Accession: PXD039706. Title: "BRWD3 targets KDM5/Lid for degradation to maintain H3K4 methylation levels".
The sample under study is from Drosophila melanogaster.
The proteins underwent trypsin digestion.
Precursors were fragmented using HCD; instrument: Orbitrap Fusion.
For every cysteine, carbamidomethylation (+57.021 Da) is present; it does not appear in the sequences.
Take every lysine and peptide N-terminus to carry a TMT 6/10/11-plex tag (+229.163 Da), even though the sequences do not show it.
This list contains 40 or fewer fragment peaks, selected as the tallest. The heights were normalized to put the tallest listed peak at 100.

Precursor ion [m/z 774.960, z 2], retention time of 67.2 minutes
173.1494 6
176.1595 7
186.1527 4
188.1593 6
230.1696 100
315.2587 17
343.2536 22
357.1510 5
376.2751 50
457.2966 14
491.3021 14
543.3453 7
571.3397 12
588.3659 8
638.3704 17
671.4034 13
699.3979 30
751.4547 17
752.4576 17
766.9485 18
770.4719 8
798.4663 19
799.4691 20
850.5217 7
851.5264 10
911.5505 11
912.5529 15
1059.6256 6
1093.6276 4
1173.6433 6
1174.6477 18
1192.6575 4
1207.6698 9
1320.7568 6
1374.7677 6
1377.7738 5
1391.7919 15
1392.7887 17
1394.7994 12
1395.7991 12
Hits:
#1 LNNQVLFDK (confidence 99%)
Modified residues: only the fixed ones | Monoisotopic mass: 1547.9077 Da | Explained intensity: 62% | Bonds covered: 8 of 8 | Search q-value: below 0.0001 | Organism: Drosophila melanogaster | Observed mass: 1547.905 Da
Annotated peaks:
173.1494 6 ?
176.1595 7 ?
186.1527 4 ?
188.1593 6 ?
230.1696 100 whole tag
315.2587 17 a1
343.2536 22 b1
357.1510 5 int(NNQ)
376.2751 50 y1
457.2966 14 b2
491.3021 14 y2
543.3453 7 a3
571.3397 12 b3
588.3659 8 ?
638.3704 17 y3
671.4034 13 a4
699.3979 30 b4
751.4547 17 y4
752.4576 17 ?
766.9485 18 ?
770.4719 8 a5
798.4663 19 b5
799.4691 20 ?
850.5217 7 y5
851.5264 10 ?
911.5505 11 b6
912.5529 15 ?
1059.6256 6 ?
1093.6276 4 ?
1173.6433 6 b8
1174.6477 18 ?
1192.6575 4 ?
1207.6698 9 ?
1320.7568 6 ?
1374.7677 6 ?
1377.7738 5 ?
1391.7919 15 ?
1392.7887 17 ?
1394.7994 12 ?
1395.7991 12 ?